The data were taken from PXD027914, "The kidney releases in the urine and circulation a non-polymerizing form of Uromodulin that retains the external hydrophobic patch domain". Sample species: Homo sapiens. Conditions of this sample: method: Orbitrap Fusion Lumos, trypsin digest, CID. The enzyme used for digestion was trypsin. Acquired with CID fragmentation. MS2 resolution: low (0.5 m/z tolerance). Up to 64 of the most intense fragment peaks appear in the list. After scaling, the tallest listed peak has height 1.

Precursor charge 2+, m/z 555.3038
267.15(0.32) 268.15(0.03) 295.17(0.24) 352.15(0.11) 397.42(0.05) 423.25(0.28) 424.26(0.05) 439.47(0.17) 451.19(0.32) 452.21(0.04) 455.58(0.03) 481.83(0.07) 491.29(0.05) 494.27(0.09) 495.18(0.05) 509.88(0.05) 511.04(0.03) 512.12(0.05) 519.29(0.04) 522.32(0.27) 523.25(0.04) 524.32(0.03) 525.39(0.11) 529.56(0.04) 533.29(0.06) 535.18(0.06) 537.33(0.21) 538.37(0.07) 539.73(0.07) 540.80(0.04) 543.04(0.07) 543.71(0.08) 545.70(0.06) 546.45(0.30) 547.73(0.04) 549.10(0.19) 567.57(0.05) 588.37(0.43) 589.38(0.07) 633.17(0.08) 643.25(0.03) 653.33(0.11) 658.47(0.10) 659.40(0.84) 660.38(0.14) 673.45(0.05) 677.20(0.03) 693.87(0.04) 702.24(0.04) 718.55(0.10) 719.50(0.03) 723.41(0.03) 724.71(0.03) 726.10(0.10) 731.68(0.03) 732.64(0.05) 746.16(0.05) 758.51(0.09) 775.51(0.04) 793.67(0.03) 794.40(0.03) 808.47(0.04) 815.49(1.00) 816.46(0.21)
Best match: FFGVAPGTSVK (0.99)
Chemical formula: C53H80N12O14
Theoretical neutral mass: 1108.5917 Da
Precursor error: +1.2 ppm
Matched intensity: 63%
Organism: Homo sapiens
Measured neutral mass: 1108.593 Da
Specificity: one end was not made by the enzyme
Stretches of unproven order: G7-K11
Fragment annotation: 267.15 -> a2, 295.17 -> b2, 352.15 -> b3, 423.25 -> a4, 451.19 -> b4, 452.21 -> b4 M+1, 491.29 -> y5, 494.27 -> a5, 522.32 -> b5, 523.25 -> b5 M+1, 546.45 -> precursor-18(2+), 588.37 -> y6, 589.38 -> y6 M+1, 659.40 -> y7, 660.38 -> y7 M+1, 758.51 -> y8, 815.49 -> y9, 816.46 -> y9 M+1